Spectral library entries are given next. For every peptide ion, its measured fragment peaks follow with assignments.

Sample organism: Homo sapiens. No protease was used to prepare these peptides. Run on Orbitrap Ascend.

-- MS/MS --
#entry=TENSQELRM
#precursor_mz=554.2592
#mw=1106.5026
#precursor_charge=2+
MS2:
[129.102, 1]
[140.071, 2]
[185.092, 1]
[189.087, 1]
[201.124, 1]
[203.103, 8] a2
[217.082, 1]
[231.098, 5] b2
[244.129, 5]
[306.160, 2] y2
[419.244, 3] y3
[479.748, 1]
[544.780, 1]
[548.287, 3] y4
[676.346, 3] y5
[763.378, 7] y6
[860.395, 4] y7-NH3
[877.420, 21] y7
[941.476, 2]
[950.457, 1]
[959.491, 13]
[1006.462, 2] y8
[1017.430, 1]
[1089.535, 7]
[1106.562, 100]
Certainty: 99%

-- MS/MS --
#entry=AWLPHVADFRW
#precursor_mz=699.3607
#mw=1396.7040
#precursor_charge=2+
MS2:
[110.071, 9] imm. H
[111.044, 4]
[113.060, 7]
[120.081, 8] imm. F
[133.086, 56]
[136.076, 13]
[152.057, 5]
[155.070, 9]
[163.112, 5]
[166.086, 5]
[175.097, 5]
[177.112, 12]
[184.074, 4]
[187.087, 5] y1-H2O
[188.071, 21]
[195.123, 7]
[205.097, 8] y1
[230.129, 6] a2
[235.119, 15]
[239.149, 5]
[257.140, 4]
[258.124, 22] b2
[273.112, 8]
[283.175, 13]
[285.135, 13]
[287.150, 6]
[305.102, 9]
[305.158, 6]
[327.202, 4]
[331.176, 5]
[349.185, 5]
[375.202, 6]
[393.211, 4]
[400.162, 10]
[417.213, 4]
[419.227, 5]
[437.235, 6]
[465.733, 11] y7++
[485.251, 5]
[508.266, 19] y3
[513.247, 11]
[552.279, 5]
[568.249, 5]
[570.803, 5] y9++
[582.269, 15]
[586.286, 5]
[600.278, 9]
[653.341, 5]
[671.354, 11]
[681.266, 5]
[681.332, 26]
[694.328, 7] y5
[759.039, 5]
[780.171, 7]
[793.403, 18] y6
[890.453, 5] b8
[930.465, 7] y7
[962.504, 4]
[977.506, 6]
[1023.561, 7]
[1027.511, 100] y8
[1112.613, 7]
[1140.597, 7] y9
[1357.112, 6]
Certainty: 99%